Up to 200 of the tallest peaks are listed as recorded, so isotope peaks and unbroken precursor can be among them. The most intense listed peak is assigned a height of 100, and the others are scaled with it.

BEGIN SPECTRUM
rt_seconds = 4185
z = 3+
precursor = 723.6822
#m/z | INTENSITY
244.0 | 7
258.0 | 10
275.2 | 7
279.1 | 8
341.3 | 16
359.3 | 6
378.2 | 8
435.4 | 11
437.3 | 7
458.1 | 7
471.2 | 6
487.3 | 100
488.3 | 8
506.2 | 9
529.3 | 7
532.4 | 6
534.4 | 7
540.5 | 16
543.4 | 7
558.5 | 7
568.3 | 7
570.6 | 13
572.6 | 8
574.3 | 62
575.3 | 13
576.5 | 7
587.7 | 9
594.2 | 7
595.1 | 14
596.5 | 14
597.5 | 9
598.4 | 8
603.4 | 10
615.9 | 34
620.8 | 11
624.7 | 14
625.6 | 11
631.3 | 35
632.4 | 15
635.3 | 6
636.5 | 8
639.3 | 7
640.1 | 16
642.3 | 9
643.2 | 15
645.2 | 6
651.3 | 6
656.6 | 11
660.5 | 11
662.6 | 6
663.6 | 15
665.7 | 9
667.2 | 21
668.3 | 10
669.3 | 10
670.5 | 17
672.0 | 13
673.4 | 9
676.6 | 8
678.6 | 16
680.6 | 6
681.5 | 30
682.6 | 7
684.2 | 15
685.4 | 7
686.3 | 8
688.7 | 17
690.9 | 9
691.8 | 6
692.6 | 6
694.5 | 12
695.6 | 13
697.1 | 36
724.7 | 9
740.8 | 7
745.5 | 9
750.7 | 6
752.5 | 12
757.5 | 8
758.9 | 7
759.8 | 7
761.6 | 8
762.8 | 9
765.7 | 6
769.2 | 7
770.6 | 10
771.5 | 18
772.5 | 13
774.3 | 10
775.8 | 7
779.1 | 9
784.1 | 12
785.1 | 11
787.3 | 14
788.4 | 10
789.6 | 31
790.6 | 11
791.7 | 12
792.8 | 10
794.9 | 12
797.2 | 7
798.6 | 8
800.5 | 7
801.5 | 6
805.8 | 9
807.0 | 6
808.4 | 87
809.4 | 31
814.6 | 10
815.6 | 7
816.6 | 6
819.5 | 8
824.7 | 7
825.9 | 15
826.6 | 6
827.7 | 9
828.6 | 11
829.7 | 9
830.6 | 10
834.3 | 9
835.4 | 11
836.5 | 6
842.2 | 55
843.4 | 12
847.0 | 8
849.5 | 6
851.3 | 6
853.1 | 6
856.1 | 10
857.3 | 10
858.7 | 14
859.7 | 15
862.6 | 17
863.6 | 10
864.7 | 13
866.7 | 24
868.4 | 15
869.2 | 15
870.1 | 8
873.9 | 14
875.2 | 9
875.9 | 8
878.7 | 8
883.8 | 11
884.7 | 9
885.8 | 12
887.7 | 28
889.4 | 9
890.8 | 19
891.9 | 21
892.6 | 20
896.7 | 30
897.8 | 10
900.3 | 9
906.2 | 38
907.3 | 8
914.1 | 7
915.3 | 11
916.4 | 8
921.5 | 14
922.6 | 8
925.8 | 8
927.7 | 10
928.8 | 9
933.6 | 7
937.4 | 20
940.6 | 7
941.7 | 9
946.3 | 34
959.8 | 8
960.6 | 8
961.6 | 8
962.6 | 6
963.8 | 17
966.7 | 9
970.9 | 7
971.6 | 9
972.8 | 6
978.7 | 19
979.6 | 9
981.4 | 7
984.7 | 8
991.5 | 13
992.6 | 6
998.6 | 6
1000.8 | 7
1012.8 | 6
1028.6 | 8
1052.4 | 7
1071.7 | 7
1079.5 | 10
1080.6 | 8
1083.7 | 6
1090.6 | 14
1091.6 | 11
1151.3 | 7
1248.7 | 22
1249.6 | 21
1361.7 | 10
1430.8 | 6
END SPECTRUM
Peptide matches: {"FMVGPIGC(cam)EVTGISFSPDQK": "99%"}
PTMs: carbamidomethylation on C8; Mass error: -1.6 ppm
Fragment matches: 275.2 is y2, 279.1 is b2, 378.2 is b3, 487.3 is y4, 488.3 is y4 M+1, 532.4 is b5, 540.5 is y10++, 574.3 is y5, 575.3 is y5 M+1, 596.5 is b11++, 615.9 is b12-H2O++, 681.5 is b13++, 789.6 is b15-H2O++, 808.4 is y7, 809.4 is y7 M+1, 819.5 is y15++, 842.2 is b16++, 896.7 is y17++, 921.5 is y8, 922.6 is y8 M+1, 946.3 is y18++, 991.5 is b9, 992.6 is b9 M+1, 1079.5 is y10, 1080.6 is y10 M+1, 1090.6 is b10, 1091.6 is b10 M+1, 1248.7 is b12, 1249.6 is b12 M+1, 1361.7 is b13

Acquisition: The enzyme used for digestion was trypsin. MS2 resolution: low (0.5 m/z tolerance).